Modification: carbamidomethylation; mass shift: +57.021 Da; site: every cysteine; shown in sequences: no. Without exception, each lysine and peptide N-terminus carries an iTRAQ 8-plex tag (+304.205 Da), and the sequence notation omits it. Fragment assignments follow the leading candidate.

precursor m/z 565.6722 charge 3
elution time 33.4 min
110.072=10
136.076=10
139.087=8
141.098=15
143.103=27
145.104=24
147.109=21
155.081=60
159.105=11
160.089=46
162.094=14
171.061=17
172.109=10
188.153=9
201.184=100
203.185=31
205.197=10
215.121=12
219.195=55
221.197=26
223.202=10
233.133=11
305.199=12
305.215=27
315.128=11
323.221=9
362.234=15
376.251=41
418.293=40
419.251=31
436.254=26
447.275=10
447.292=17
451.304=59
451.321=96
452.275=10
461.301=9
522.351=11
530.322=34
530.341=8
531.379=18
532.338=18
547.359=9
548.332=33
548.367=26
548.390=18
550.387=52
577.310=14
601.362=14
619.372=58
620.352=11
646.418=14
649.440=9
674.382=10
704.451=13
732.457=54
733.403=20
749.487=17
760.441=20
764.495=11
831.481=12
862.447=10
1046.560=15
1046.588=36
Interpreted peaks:
| m/z | ion |
|---|---|
| 451.321 | y1 |
| 522.351 | y2 |
| 419.251 | b1 |
| 532.338 | b2 |
| 760.441 | b4 |
| 831.481 | b5 |
Possible sequences:
1. NLLDAVDQAK (0.90)
Modifications: only the fixed ones; Formula: C60[13C]14H127N19[15N]2O23; Calculated monoisotopic mass: 1693.9824 Da; Error: +7.3 ppm; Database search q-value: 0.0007; Protein match: Protein-tyrosine kinase 2-beta (Ptk2b, Q9QVP9); Protein positions: 989-998; Neutral mass: 1693.995 Da; Stretches of unproven order: L3-D4, V6-Q8

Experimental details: Sample organism: Mus musculus. Recorded for this sample: material: cultured fibroblast cells; time: 24 h treatment; medium: DMEM with 10% fetal bovine serum; mixed in run: normal NIH-3T3 and Ras-transformed NIH-3T3 cells treated with vehicle (DMSO), geldanamycin, PU-H71 or pochoxime A. The protease here was trypsin. The instrument used was TripleTOF 5600.